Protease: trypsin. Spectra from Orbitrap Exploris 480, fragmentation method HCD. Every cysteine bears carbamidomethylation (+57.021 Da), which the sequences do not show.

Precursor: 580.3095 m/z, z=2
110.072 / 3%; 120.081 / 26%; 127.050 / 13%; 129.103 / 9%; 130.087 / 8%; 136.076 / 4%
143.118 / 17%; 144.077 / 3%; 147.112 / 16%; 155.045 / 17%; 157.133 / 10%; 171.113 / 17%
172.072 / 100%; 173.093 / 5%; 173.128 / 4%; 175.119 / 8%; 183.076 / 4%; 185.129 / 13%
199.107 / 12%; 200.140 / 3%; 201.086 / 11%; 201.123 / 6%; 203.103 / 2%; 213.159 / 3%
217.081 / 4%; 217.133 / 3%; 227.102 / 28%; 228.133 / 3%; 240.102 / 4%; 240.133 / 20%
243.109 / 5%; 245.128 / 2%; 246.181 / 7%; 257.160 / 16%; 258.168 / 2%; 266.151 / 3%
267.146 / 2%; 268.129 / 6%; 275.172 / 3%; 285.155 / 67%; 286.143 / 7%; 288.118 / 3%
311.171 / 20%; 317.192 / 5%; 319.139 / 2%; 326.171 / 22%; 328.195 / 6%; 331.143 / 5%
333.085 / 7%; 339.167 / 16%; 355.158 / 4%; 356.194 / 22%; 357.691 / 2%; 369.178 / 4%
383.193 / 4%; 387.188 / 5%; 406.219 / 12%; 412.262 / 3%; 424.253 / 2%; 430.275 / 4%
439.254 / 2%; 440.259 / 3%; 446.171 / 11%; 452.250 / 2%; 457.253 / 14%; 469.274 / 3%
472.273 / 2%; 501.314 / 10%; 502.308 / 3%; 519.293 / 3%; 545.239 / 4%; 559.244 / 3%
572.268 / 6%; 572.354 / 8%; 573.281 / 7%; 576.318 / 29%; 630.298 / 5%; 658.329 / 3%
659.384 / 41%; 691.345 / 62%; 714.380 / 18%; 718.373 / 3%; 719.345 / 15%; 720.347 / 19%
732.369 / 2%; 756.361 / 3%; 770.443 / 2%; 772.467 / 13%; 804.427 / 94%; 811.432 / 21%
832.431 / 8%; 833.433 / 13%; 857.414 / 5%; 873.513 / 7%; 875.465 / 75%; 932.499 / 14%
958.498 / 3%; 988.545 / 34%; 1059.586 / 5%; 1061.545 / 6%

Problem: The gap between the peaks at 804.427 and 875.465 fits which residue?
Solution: The peaks are 71.038 apart, matching alanine (A) with residue mass 71.037.

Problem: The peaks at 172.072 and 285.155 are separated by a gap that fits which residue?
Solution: The interval measures 113.083 and matches leucine or isoleucine (L/I), residue mass 113.084.

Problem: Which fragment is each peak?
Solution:
m/z 147.112: y1 +K
m/z 246.181: y2 +V
m/z 519.293: y4 +CI
m/z 576.318: y5 +G
m/z 691.345: y6 +D
m/z 804.427: y7 +I
m/z 875.465: y8 +A
m/z 988.545: y9 +L
m/z 172.072: b2 +GN
m/z 285.155: b3 +L
m/z 356.194: b4 +A
m/z 469.274: b5 +I
m/z 129.103: y1-H2O
m/z 130.087: y1-NH3
m/z 155.045: b2-NH3
m/z 267.146: b3-H2O
m/z 268.129: b3-NH3
m/z 339.167: b4-NH3
m/z 452.250: b5-NH3
m/z 144.077: a2
m/z 257.160: a3
m/z 328.195: a4
m/z 157.133: internal-LA-CO
m/z 185.129: internal-LA
m/z 200.140: internal-NL-CO
m/z 213.159: internal-IV
m/z 228.133: internal-NL
m/z 331.143: internal-GCI
m/z 333.085: internal-DGC
m/z 446.171: internal-IDGC

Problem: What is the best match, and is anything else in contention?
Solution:
#1 GNLAIDGCIVK (99%)
Further peaks fit a co-eluting peptide: VADTLSAAIAAR, charge 2, m/z 579.83; its peaks: b2 171.113, y1 175.119, y3 317.192, b4 387.188, y4 430.275, y5 501.314, y6 572.354, y7 659.384, y8 772.467, y9 873.513